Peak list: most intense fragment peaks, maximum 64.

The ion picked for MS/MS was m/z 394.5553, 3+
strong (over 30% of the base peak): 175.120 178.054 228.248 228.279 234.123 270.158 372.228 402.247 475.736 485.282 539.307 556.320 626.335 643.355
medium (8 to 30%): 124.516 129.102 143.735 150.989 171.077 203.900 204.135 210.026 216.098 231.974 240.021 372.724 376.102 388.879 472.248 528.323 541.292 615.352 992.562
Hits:
* (cam)-RALSASHQVR (0.55)
Peaks accounted for: 175.120 is y1; 402.247 is y3; 539.307 is y4; 270.158 is y4^2+; 626.335 is y5; 485.282 is b4; 556.320 is b5; 643.355 is b6; 388.879 is precursor-NH3^3+

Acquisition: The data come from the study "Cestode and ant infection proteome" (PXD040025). The sample is from Temnothorax nylanderi. The sample was digested using trypsin. Fragment spectra were generated by HCD and measured on Q Exactive HF.